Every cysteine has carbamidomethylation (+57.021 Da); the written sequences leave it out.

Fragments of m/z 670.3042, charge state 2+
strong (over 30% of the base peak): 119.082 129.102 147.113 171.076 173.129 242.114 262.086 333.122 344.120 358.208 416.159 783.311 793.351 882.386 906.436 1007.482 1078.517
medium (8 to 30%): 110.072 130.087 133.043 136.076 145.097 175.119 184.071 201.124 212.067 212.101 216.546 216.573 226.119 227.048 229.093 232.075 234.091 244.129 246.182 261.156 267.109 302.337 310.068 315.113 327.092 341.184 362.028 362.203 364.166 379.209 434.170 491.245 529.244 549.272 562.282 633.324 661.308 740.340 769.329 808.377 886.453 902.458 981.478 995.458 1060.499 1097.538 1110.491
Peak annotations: 147.113: y1 +K; 261.156: y2 +N; 362.203: y3 +T; 491.245: y4 +E; 562.282: y5 +A; 633.324: y6 +A; 793.351: y7 +C; 906.436: y8 +I; 1007.482: y9 +T; 1078.517: y10 +A; 262.086: b2 +TC; 333.122: b3 +A; 434.170: b4 +T; 129.102: y1-H2O; 130.087: y1-NH3; 244.129: y2-NH3; 1060.499: y10-H2O; 315.113: b3-H2O; 416.159: b4-H2O; 529.244: b5-H2O; 234.091: a2; 133.043: imm C(cam)
Best hit: TCATICAAETNK
How sure: 0.99
Modified residues: only the fixed ones; Chemical formula: C52H90N16O21S2; Theoretical neutral mass: 1338.5908 Da; Explained intensity: 43%; Cleavages seen: 10 of 11; Neutral mass: 1338.594 Da; Order taken from the database: T1-C2
Apparently also in the isolation window: IQHECTIVPNK (2+), giving 358.208: y3; 379.209: b3; 769.329: b6; 981.478: b8; 1097.538: y9

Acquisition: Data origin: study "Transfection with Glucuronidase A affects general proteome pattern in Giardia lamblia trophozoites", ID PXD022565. Sample: Giardia duodenalis assemblage B. Conditions of this sample: strain: WBC6; material: trophozoites; genotype: wild type (untransfected); medium: modified TYI-S-33. The enzyme used for digestion was trypsin. Mass spectrometer: Q Exactive HF. Fragmentation method: HCD.